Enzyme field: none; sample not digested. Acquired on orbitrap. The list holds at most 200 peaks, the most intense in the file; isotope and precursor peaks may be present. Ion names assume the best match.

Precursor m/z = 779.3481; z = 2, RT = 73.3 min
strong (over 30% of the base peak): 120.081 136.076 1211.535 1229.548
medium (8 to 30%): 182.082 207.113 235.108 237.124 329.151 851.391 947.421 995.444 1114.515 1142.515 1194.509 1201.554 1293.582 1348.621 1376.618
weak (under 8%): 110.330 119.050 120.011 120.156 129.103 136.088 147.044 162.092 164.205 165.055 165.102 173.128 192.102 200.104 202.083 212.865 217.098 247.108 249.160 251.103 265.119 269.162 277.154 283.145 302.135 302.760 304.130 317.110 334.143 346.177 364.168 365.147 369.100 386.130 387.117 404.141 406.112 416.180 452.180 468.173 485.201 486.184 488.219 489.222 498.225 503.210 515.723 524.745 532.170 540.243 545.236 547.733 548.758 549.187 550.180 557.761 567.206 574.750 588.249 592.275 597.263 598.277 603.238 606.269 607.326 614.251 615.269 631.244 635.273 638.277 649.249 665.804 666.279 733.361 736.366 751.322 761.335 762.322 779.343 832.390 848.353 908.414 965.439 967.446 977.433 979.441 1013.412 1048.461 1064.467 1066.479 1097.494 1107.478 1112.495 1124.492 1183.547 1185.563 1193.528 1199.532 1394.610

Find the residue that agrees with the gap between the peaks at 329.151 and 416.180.
It works out to 87.029, which fits serine (S) (residue mass 87.032).

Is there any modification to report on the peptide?
No modifications to list.

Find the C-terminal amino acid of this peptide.
That is tyrosine (Y).

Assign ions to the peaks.
y1 +Y (182.08), y2 +F (329.15), y3 +S (416.18), y9 (1107.48), y10 +S (1194.51), y11 +V (1293.58), b2 +YT (265.12), b5 +VSR (607.33), b6 +E (736.37), b7 +D (851.39), b8 +G (908.41), b9 +S (995.44), b9(2+) (498.23), b10 +F (1142.52), b11 +S (1229.55), b12 +F (1376.62), y4-H2O (545.24), b2-H2O (247.11), b3-H2O (346.18), b9-H2O (977.43), b10-H2O (1124.49), b11-H2O (1211.54), b11-H2O(2+) (606.27), a2 (237.12), a9 (967.45), a10 (1114.52), a11 (1201.55), a12 (1348.62), internal SF-CO (207.11), internal SF-H2O (217.10), internal SF (235.11), imm F (120.08), imm Y (136.08)

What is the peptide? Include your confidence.
YTVSREDGSFSFY (confidence 99%)

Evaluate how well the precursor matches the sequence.
That is an error of +2.1 ppm, since the calculated m/z is 779.3464.